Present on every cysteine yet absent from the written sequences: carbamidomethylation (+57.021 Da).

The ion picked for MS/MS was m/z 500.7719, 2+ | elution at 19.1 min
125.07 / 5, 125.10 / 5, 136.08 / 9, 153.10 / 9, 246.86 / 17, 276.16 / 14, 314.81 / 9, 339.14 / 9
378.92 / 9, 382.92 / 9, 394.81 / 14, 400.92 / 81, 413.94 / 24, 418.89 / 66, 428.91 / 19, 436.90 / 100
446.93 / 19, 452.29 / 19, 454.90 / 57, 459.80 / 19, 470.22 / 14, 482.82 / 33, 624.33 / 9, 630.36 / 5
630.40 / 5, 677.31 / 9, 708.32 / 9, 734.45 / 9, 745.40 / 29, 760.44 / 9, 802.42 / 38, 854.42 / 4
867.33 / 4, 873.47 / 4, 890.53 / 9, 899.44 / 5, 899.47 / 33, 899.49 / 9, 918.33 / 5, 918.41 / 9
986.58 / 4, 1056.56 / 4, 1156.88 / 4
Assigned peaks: 276.16 y2 +EK | 745.40 y7 | 802.42 y8 +G | 899.49 y9 +P | 470.22 b5 | 854.42 b9
Hits:
- TPGDVGVVEK	0.90
Formula: C43H73N11O16; Cleavages seen: 6 of 9; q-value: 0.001; Protein: Low-temperature-induced protein (CEY00_Acc16438, A0A2R6QJ34); Protein positions: 284-293; Organism: Actinidia chinensis; Observed mass: 999.529 Da

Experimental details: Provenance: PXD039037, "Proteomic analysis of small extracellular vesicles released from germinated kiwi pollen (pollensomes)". The sample was prepared from Actinidia chinensis. Extracellular vesicles (pollensomes) were isolated from the medium of kiwi pollen germinated in vitro and profiled by proteomics. The aim was to characterise the vesicle proteome and its markers such as ALIX homolog. Recorded for this sample: material: extracellular vesicles from pollen; treatment: germinated pollen; medium: germination medium (10% sucrose, boric acid, calcium nitrate). The digesting enzyme was trypsin. Data were collected on TripleTOF 6600.